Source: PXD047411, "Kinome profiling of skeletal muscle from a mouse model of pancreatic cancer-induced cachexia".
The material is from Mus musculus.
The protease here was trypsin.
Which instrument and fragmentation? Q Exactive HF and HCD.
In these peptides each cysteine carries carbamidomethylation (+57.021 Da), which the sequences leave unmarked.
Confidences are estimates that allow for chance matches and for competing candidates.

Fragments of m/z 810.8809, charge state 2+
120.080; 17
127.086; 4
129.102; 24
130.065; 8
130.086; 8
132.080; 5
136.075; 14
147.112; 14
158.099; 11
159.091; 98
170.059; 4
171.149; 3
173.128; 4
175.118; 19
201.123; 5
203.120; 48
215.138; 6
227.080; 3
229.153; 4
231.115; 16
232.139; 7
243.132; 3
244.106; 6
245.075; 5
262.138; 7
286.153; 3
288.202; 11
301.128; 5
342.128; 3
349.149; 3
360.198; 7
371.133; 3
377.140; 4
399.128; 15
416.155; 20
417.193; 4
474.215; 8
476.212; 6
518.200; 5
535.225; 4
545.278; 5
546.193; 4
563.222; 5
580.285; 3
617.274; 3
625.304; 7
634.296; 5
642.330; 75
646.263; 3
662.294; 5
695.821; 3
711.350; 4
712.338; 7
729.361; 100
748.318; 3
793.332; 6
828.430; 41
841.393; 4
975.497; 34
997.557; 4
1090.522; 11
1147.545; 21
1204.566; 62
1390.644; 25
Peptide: MVWGGDFVSPGQQGR
Estimated confidence: almost certain, 99%
Calculated mass: 1619.7515 Da
Intensity explained: 75%
Backbone bonds with an ion: 12 of 14
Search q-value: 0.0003
Protein's organism: Mus musculus
Measured neutral mass: 1619.747 Da
Labelled peaks: 729.361 y7, 159.091 immonium W, 642.330 y6, 1204.566 y12, 203.120 a2, 828.430 y8, 975.497 y9, 1390.644 y13, 1147.545 y11, 416.155 int(WGGD), 175.118 y1, 120.080 immonium F, 231.115 b2, 1090.522 y10, 474.215 b4, 232.139 y2, 625.304 y6-NH3, 360.198 y3, 712.338 y7-NH3, 244.106 int(WG), 793.332 b7, 545.278 y5, 301.128 int(WGG), 417.193 b3, 711.350 y7-H2O, 646.263 b6, 286.153 int(VW), 695.821 y13++